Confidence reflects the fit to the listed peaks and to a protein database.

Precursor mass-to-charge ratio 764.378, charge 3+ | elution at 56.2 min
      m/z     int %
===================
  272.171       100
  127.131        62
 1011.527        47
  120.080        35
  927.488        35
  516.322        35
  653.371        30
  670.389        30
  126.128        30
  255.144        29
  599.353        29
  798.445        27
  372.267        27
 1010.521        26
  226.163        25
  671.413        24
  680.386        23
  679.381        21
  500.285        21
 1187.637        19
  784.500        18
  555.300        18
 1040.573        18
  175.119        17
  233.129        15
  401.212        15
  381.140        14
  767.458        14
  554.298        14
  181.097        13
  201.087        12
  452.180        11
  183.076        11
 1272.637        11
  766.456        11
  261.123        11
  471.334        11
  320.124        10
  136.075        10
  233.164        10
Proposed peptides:
- EAESAFGDPTVFLEQAVVEPR - 99%
Calculated monoisotopic mass: 2290.1117 Da
Explained intensity: 43%
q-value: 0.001
Protein's organism: Actinosynnema pretiosum
Neutral mass: 2290.112 Da
Order taken from the database: E1-A2, E3-V11
Peak labels: 272.171 (y2), 120.080 (Imm-F), 927.488 (y8), 670.389 (y6), 255.144 (y2-NH3), 599.353 (y5), 798.445 (y7), 500.285 (y4), 1187.637 (y10), 1040.573 (y9), 175.119 (y1), 401.212 (y3), 201.087 (b2), 183.076 (b2-H2O), 320.124 (internal-FGD)

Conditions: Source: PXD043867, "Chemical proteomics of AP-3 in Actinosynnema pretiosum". The biological material was derived from Actinosynnema pretiosum. Experimental condition: strain: ATCC 31280; material: mycelium cell lysate; genotype: wild type; extract: photoaffinity probe pull-down, streptavidin enrichment; tmt mix: dead-YNE control probe (126) and QG-YNE AP-3 probe (127). Proteins were cut into peptides with trypsin. Recorded with HCD fragmentation (instrument: Orbitrap Fusion Lumos).